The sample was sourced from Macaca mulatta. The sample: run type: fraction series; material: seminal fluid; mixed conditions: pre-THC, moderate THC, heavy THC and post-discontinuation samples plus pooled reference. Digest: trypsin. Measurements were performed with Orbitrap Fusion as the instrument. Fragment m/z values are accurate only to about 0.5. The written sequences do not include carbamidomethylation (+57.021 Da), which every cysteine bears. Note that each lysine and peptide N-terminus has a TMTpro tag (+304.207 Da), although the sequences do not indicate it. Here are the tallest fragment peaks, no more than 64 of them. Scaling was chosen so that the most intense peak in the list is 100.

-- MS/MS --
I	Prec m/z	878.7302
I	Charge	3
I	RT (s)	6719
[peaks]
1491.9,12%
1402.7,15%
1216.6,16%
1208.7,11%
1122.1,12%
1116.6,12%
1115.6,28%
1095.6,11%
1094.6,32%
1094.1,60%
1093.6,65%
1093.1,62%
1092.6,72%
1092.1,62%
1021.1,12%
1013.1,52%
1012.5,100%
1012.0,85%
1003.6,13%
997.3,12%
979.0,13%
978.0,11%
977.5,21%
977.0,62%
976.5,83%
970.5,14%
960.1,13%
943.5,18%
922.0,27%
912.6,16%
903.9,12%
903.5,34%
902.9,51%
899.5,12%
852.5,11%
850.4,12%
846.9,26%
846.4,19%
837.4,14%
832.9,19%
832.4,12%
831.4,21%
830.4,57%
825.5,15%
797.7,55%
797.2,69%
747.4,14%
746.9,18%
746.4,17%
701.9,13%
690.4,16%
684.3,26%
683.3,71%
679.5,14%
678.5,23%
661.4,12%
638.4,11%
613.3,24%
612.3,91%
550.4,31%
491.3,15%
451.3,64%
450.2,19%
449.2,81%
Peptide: WFFNSETGECELFAYGGCR
Confidence: confident
Modifications: only the fixed ones | Formula: C112[13C]7H165N27[15N]2O35S2 | Bond coverage: 12 of 18 | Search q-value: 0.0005 | Species: Macaca mulatta | Order not fixed by the main ion series: F3-N4, S5-E6, G8-E9, C10-E11, G17-R19
Assignments: 449.2: y4, 612.3: y5, 683.3: y6, 830.4: y7, 943.5: y8, 491.3: b1, 638.4: b2, 899.5: b4, 1115.6: b6, 1216.6: b7, 1402.7: b9, 701.9: b9(2+), 846.4: b11(2+), 902.9: b12(2+), 976.5: b13(2+), 1012.0: b14(2+), 1122.1: b16(2+), 837.4: b11-H2O(2+), 450.2: y4 iso1, 613.3: y5 iso1, 684.3: y6 iso1, 831.4: y7 iso1, 1116.6: b6 iso1